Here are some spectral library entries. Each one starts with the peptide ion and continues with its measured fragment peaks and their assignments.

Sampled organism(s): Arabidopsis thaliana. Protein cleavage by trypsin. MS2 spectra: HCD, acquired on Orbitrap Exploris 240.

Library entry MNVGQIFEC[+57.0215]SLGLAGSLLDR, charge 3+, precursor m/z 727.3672
mz: 110.071, y: 8
mz: 120.081, y: 93, id: imm F
mz: 129.102, y: 8
mz: 133.044, y: 12, id: imm C(cam)
mz: 136.076, y: 12
mz: 143.118, y: 19, id: LG-CO internal
mz: 147.114, y: 7
mz: 159.092, y: 16
mz: 169.134, y: 7
mz: 171.113, y: 10, id: LG internal
mz: 173.130, y: 13, id: SL-CO internal
mz: 175.119, y: 52, id: y1
mz: 201.125, y: 25, id: SL internal
mz: 211.145, y: 7
mz: 226.590, y: 32
mz: 229.120, y: 13, id: LD internal
mz: 246.091, y: 28, id: b2
mz: 258.147, y: 9, id: SLG internal
mz: 261.161, y: 9, id: IF internal
mz: 277.119, y: 11, id: FE internal
mz: 285.158, y: 8, id: VGQ internal
mz: 290.148, y: 8, id: y2
mz: 345.162, y: 9, id: b3
mz: 403.231, y: 12, id: y3
mz: 513.212, y: 8, id: b5-NH3
mz: 530.239, y: 12, id: b5
mz: 565.353, y: 9
mz: 603.354, y: 15, id: y5
mz: 626.308, y: 11, id: b6-NH3
mz: 643.325, y: 24, id: b6
mz: 660.370, y: 100, id: y6
mz: 731.405, y: 80, id: y7
mz: 790.391, y: 10, id: b7
mz: 844.497, y: 17, id: y8
mz: 851.381, y: 10
mz: 901.513, y: 72, id: y9
mz: 1014.595, y: 9, id: y10
mz: 1079.482, y: 13, id: b9
mz: 1148.497, y: 7, id: b10-H2O
mz: 1336.589, y: 9, id: b12
Reliability: very strong

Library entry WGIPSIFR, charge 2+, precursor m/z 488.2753
mz: 120.081, y: 27, id: imm F
mz: 129.103, y: 20
mz: 130.066, y: 25
mz: 132.079, y: 9
mz: 133.032, y: 25
mz: 136.076, y: 7
mz: 150.059, y: 100
mz: 157.097, y: 11
mz: 157.134, y: 20
mz: 159.092, y: 30, id: imm W
mz: 170.060, y: 15
mz: 175.120, y: 11, id: y1
mz: 185.093, y: 7
mz: 185.129, y: 15
mz: 187.145, y: 8
mz: 190.053, y: 12
mz: 205.102, y: 7
mz: 215.141, y: 8
mz: 226.602, y: 8
mz: 227.084, y: 11
mz: 243.110, y: 24
mz: 244.109, y: 30, id: b2
mz: 251.107, y: 69
mz: 272.176, y: 7
mz: 299.173, y: 7
mz: 310.183, y: 7, id: y5^2
mz: 314.149, y: 11
mz: 316.201, y: 6
mz: 427.230, y: 9
mz: 429.189, y: 10
mz: 466.237, y: 14
mz: 545.308, y: 8
mz: 568.288, y: 8
mz: 585.316, y: 8
mz: 596.280, y: 7
mz: 613.314, y: 14
mz: 619.359, y: 52, id: y5
mz: 692.365, y: 9
mz: 789.470, y: 14, id: y7
mz: 862.473, y: 6
Reliability: very strong

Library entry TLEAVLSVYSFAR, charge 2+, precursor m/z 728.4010
mz: 110.072, y: 18
mz: 120.081, y: 90, id: imm F
mz: 121.078, y: 32
mz: 129.103, y: 33
mz: 130.100, y: 17
mz: 131.097, y: 15
mz: 136.076, y: 58, id: imm Y
mz: 143.119, y: 17
mz: 147.114, y: 17
mz: 159.093, y: 25
mz: 169.134, y: 16
mz: 175.120, y: 33, id: y1
mz: 187.145, y: 100, id: a2
mz: 194.096, y: 17
mz: 201.088, y: 15, id: EA internal
mz: 215.140, y: 61, id: b2
mz: 219.150, y: 16
mz: 220.148, y: 16
mz: 221.093, y: 27
mz: 221.146, y: 16
mz: 226.598, y: 29
mz: 255.137, y: 16
mz: 283.142, y: 16
mz: 303.178, y: 25
mz: 334.179, y: 17
mz: 344.181, y: 26, id: b3
mz: 378.198, y: 15
mz: 415.220, y: 28, id: b4
mz: 643.320, y: 28, id: y5
mz: 700.377, y: 48
mz: 742.394, y: 18, id: y6
mz: 827.480, y: 13
mz: 829.428, y: 65, id: y7
mz: 830.446, y: 20
mz: 942.508, y: 85, id: y8
mz: 1041.575, y: 31, id: y9
mz: 1112.621, y: 36, id: y10
mz: 1118.644, y: 15
mz: 1149.601, y: 24
mz: 1241.658, y: 35, id: y11
Reliability: very strong